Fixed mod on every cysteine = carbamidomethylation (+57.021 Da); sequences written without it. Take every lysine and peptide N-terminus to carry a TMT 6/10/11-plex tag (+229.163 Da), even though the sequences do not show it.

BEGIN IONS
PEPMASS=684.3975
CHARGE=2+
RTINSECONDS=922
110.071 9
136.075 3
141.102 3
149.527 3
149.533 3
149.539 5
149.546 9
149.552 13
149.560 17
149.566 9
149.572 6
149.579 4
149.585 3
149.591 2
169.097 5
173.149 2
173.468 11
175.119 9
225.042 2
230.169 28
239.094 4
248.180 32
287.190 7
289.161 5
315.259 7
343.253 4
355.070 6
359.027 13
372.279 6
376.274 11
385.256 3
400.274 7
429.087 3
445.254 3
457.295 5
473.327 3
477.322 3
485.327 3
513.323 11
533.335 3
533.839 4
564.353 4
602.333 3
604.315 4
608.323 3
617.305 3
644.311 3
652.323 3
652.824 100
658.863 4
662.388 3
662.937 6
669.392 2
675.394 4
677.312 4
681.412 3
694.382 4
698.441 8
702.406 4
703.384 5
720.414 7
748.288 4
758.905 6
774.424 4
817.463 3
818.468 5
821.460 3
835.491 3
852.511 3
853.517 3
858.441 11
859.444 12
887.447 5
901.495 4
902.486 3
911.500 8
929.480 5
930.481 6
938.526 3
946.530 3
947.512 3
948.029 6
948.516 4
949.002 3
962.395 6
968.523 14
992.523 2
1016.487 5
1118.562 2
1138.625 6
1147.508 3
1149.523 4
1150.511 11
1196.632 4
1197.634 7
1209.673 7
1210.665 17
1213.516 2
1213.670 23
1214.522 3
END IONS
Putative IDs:
  GIGPSYSTK (0.90)
Modifications: only the fixed ones
Theoretical neutral mass: 1366.7862 Da
Precursor error: -4.2 ppm
Explained intensity: 15%
Cleavages seen: 6 of 8
Taxon: Chaetomium thermophilum
Stretches of unproven order: P4-Y6
Fragment assignments: Imm-Y = 136.08; tag ion = 230.17; b1 = 287.19; a2 = 372.28; y1 = 376.27; b2 = 400.27; b3 = 457.30; y2 = 477.32; y3 = 564.35; precursor-H2O^2+ = 675.39; y6 = 911.50; y7 = 968.52; b8 = 992.52

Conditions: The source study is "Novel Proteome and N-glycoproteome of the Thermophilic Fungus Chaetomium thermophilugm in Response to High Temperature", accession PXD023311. Origin (species): Thermochaetoides thermophila. Conditions of this sample: strain: CGMCC 3.17990; material: mycelium; medium: CCM medium; time: 3 days growth; temperature: 30, 50 and 55 °C mixed in one TMT set; fraction: 16. enzyme=trypsin. The peptide ions were fragmented by HCD; the mass spectrometer was Q Exactive Plus.